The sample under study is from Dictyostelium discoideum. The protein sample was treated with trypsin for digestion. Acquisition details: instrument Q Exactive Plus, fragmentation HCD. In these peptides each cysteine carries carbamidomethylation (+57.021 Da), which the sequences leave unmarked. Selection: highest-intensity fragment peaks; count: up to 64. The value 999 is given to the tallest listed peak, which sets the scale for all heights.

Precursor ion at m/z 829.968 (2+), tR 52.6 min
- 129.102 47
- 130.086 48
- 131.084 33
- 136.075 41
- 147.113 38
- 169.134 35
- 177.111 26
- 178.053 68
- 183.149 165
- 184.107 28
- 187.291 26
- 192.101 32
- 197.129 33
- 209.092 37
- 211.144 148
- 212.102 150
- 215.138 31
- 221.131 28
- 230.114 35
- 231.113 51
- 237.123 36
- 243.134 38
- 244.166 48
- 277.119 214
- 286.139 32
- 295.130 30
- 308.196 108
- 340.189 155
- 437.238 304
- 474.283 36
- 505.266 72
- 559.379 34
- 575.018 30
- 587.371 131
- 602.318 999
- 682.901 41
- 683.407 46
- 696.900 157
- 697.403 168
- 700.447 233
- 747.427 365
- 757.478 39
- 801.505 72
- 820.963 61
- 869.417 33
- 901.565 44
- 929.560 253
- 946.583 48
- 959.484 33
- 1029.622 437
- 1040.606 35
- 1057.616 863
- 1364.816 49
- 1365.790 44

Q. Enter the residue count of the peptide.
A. Peptide length = 14 residues.

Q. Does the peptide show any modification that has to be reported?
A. No, there is none to report.

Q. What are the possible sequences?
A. RFGLLLTQQPPLEF
P(correct): 99%

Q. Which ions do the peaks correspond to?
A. {"295.13": "y2", "505.27": "y4", "602.32": "y5", "959.48": "y8", "474.28": "b4", "587.37": "b5", "700.45": "b6", "801.51": "b7", "929.56": "b8", "1057.62": "b9", "1364.82": "b12", "682.90": "b12^2", "747.43": "b13^2", "277.12": "y2-H2O", "901.57": "a8", "1029.62": "a9", "820.96": "precursor-H2O^2", "183.15": "internal PL-CO", "197.13": "internal LT-H2O", "211.14": "internal PL", "212.10": "internal TQ-H2O", "215.14": "internal LT", "230.11": "internal TQ", "243.13": "internal LE", "308.20": "internal PPL", "340.19": "internal PLE", "437.24": "internal PPLE", "683.41": "b12^2+i"}

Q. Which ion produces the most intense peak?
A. At m/z 602.318: y5, corresponding to the last 5 residues (PPLEF), charge 1+.

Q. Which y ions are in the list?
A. y2, y4, y5 and y8.